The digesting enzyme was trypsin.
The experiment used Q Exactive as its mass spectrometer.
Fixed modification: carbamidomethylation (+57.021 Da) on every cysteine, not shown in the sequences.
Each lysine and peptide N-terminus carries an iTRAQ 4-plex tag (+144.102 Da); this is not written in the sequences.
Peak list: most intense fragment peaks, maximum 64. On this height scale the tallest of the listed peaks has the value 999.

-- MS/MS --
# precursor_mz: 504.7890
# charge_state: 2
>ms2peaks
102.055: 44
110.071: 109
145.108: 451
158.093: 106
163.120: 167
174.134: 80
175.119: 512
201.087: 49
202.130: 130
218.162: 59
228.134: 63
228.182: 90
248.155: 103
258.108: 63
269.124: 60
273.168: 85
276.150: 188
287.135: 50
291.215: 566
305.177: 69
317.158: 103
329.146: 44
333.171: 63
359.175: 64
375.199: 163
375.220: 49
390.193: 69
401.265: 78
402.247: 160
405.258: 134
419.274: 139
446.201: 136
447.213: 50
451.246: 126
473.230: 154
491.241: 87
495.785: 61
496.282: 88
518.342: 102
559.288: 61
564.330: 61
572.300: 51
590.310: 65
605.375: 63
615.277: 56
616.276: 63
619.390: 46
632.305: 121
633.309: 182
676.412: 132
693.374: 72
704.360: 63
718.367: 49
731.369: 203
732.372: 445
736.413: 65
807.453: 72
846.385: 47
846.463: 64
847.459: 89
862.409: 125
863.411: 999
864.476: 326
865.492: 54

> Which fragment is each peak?
mz,ion
291.22,y1 +K
419.27,y2 +Q
518.34,y3 +V
619.39,y4 +T
676.41,y5 +G
807.45,y6 +M
202.13,b1 +G
333.17,b2 +M
390.19,b3 +G
491.24,b4 +T
590.31,b5 +V
718.37,b6 +Q
401.27,y2-H2O
402.25,y2-NH3
473.23,b4-H2O
572.30,b5-H2O
174.13,a1
305.18,a2
495.79,p-H2O++
496.28,p-NH3++
145.11,whole tag

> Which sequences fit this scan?
GMGTVQK [99%]

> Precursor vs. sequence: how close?
From the calculated m/z, 504.7911, an error of -4.2 ppm follows.

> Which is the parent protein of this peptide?
Large ribosomal subunit protein eL21 (Rpl21, O09167), residues 44 to 50.